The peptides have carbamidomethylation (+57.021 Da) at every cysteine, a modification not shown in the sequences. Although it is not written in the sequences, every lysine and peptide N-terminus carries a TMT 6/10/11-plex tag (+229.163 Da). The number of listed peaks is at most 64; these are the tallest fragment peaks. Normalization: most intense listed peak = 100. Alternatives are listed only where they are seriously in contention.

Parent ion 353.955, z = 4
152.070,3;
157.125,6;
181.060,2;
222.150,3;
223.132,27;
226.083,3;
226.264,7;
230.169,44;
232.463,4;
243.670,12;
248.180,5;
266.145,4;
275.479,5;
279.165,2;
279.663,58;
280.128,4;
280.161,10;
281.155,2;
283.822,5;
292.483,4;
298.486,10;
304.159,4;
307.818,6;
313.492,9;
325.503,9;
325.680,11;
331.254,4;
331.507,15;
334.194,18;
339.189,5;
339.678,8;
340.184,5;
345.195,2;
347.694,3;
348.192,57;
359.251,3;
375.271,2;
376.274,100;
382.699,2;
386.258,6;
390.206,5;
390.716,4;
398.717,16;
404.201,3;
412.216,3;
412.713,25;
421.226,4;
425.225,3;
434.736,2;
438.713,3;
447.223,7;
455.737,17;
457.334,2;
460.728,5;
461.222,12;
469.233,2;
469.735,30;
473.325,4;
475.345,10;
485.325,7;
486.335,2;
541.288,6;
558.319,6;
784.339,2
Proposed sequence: GRDHENVK (high)
Chemical formula: C54[13C]8H103N17[15N]2O18; Monoisotopic mass: 1411.7938 Da; Matched intensity: 59%; Bonds covered: 6 of 7; Taxon: Homo sapiens; Neutral mass: 1411.791 Da
Ion assignments: 376.274 is y1, 475.345 is y2, 222.150 is b2(2+), 558.319 is b3, 279.663 is b3(2+), 348.192 is b4(2+), 232.463 is b4(3+), 412.713 is b5(2+), 275.479 is b5(3+), 469.735 is b6(2+), 313.492 is b6(3+), 359.251 is y1-NH3, 457.334 is y2-H2O, 541.288 is b3-NH3, 339.189 is b4-H2O(2+), 339.678 is b4-NH3(2+), 404.201 is b5-NH3(2+), 460.728 is b6-H2O(2+), 461.222 is b6-NH3(2+), 230.169 is whole tag

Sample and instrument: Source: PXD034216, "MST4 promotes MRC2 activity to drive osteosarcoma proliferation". The origin of the sample is Homo sapiens. Digestion of the proteins employed trypsin. The spectra come from Orbitrap Fusion, and fragmentation was by HCD.